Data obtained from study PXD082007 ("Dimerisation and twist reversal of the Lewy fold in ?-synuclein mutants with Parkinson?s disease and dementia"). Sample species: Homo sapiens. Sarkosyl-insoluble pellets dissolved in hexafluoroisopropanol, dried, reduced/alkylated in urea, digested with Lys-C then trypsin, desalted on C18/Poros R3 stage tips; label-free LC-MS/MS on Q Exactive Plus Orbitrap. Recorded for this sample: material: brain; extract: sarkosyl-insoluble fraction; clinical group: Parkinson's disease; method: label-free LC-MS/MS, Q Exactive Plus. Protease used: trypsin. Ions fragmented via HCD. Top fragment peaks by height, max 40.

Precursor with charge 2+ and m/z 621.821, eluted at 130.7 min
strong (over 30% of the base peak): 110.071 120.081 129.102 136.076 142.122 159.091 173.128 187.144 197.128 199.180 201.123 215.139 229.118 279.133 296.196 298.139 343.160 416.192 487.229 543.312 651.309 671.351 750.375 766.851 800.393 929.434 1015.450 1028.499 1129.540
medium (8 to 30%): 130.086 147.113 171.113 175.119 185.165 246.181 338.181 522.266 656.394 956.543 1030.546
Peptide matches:
#1 ITVEEALAHPY (prob. 99%)
Modifications: none
Elemental formula: C57H87N13O18
Theoretical neutral mass: 1241.6292 Da
Intensity explained: 54%
Organism: Homo sapiens
Stretches of unproven order: A6-L7, P10-Y11
Assignments:
mz,ion
215.139,b2
187.144,a2
929.434,y8
197.128,b2-18
279.133,y2
1028.499,y9
201.123,internal-TV
173.128,internal-TV-28
800.393,y7
110.071,H immonium
136.076,Y immonium
671.351,y6
296.196,b3-18
229.118,internal-VE
416.192,y3
1129.540,y10
487.229,y4